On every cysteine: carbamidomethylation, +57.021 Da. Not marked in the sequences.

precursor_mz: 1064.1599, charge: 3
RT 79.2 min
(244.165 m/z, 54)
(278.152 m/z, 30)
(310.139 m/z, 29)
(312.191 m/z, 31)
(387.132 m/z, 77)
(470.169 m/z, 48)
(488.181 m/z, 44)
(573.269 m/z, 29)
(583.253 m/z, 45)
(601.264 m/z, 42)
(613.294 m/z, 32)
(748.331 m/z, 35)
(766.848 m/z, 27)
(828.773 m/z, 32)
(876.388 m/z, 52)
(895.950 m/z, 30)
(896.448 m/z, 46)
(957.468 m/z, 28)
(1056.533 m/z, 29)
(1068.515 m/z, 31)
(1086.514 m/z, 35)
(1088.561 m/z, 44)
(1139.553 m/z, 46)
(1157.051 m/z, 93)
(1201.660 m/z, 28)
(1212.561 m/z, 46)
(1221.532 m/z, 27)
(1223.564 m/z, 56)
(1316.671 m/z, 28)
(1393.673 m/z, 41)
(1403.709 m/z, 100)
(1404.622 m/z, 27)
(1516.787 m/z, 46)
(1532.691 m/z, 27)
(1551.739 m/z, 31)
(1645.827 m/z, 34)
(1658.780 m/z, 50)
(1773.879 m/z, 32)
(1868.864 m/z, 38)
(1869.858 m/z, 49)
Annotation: 244.165 y(2); 312.191 b(3); 766.848 b(14)^2+; 1068.515 y(9); 1139.553 y(10); 1404.622 y(24)^2+; 1532.691 b(14); 1658.780 y(14)
Proposed sequence: TPLAGQQFTSRDDDPYCVACFGELFAPK (uncertain)
Measured neutral mass: 3189.458 Da
Apparently also in the isolation window: CPETLFQPSFIGMESAGIHETTYNSIMK (3+), giving 278.152 y(2); 387.132 b(3); 488.181 b(4); 601.264 b(5); 748.331 b(6); 876.388 b(7); 957.468 y(8); 1086.514 y(9); 1223.564 y(10); 1393.673 y(12); 1551.739 y(14)

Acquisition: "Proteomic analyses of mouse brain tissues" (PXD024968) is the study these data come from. Taxonomy: Mus musculus. Proteolysis was carried out with trypsin. Instrument: Q Exactive HF (fragmentation by HCD).